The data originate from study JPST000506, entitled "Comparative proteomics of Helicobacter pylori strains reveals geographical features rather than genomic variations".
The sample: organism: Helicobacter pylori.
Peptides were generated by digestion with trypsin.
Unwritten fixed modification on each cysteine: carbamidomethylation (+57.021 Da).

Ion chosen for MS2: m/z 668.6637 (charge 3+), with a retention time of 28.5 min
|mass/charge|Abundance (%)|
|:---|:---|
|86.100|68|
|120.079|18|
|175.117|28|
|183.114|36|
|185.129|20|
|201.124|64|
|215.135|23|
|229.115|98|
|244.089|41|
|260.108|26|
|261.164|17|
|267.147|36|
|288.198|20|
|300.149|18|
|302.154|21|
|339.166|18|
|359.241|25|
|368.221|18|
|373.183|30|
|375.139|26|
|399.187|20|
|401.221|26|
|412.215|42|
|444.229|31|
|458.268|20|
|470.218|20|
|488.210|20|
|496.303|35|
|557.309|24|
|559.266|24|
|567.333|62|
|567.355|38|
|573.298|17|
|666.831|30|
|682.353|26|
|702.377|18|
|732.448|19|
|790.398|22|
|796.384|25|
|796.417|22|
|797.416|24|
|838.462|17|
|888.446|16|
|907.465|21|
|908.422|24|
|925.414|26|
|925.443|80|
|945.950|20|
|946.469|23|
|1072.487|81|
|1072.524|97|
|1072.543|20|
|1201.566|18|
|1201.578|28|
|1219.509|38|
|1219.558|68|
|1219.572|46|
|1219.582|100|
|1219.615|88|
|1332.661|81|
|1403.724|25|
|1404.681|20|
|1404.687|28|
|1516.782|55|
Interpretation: LDAGMLAIFFENDAHALR [99%]
Modifications: none
Elemental formula: C90H138N24O26S
Mass error: -12.1 ppm
Matched intensity: 49%
Bonds covered: 16 of 17
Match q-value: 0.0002
Observed mass: 2002.969 Da
Residues whose order the peaks leave open: G4-M5
Fragment matches:
1219.58 y10
229.12 b2
1072.52 y9
1332.66 y11
925.44 y8
201.12 a2
567.33 y5
1516.78 y13
244.09 internal EN
496.30 y4
666.83 y11 2+
1201.58 y10-H2O
175.12 y1
682.35 y6
359.24 y3
1403.72 y12
908.42 y8-NH3
796.42 y7
302.15 internal GML
185.13 internal LA
488.21 b5
288.20 y2
945.95 y17 2+
120.08 imm. F
339.17 b4-H2O
300.15 b3
888.45 y16 2+